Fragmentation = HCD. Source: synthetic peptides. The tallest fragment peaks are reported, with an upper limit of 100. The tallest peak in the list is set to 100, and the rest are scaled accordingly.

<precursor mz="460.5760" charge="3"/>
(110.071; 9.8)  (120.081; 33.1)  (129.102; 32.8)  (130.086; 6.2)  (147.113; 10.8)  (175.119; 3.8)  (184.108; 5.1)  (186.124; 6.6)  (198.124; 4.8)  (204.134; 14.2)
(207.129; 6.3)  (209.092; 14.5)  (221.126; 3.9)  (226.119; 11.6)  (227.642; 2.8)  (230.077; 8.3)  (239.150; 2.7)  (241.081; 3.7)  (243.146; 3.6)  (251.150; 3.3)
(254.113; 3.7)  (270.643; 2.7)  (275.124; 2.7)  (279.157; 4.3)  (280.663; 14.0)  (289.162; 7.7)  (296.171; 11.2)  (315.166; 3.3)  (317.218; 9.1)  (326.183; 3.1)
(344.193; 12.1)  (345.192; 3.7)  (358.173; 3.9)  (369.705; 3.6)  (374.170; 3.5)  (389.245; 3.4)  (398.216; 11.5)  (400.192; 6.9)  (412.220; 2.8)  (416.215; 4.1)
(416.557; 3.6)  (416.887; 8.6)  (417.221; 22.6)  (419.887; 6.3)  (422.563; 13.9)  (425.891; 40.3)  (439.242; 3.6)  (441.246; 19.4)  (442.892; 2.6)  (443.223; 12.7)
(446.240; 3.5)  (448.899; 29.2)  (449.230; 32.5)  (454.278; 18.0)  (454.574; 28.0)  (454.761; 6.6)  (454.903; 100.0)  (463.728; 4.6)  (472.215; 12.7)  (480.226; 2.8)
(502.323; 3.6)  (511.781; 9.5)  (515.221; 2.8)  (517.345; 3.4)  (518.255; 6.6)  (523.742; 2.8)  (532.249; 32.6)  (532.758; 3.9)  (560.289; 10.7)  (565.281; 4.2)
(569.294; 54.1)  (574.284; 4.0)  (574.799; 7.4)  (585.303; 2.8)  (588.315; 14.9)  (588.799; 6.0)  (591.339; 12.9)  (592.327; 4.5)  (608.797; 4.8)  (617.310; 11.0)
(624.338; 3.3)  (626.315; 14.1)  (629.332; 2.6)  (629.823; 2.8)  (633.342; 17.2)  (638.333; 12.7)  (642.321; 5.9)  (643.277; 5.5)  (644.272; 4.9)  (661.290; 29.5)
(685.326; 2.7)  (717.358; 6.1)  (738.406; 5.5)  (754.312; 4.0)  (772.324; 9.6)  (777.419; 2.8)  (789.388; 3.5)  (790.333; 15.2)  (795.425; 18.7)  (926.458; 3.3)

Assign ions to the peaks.
ion	m/z
imm. H	110.071
imm. F	120.081
y_1-H2O	129.102
y_1-NH3	130.086
y_1	147.113
y_2-H2O	186.124
y_2	204.134
b_2-NH3	226.119
y_4 2+	227.642
int DN	230.077
b_2	243.146
int HL	251.150
int HH	275.124
y_5 2+	296.171
y_3	317.218
b_3	358.173
y_6 2+	369.705
y_7 2+	398.216
y_11 3+	422.563
y_8-NH3 2+	446.240
y_4	454.278
parent-H2O 3+	454.574
y_8 2+	454.761
parent-NH3 3+	454.903
b_8 2+	463.728
b_4	472.215
y_9 2+	511.781
b_9-NH3 2+	523.742
y_10-H2O 2+	560.289
y_10 2+	569.294
b_5	585.303
b_10 2+	588.799
y_5	591.339
b_11-NH3 2+	608.797
b_11 2+	617.310
y_11-H2O 2+	624.338
y_11 2+	633.342
b_6	642.321
y_6	738.406
b_7	789.388
y_7	795.425
b_8	926.458

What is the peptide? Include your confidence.
#1 NKDNIGFHHLGK | confident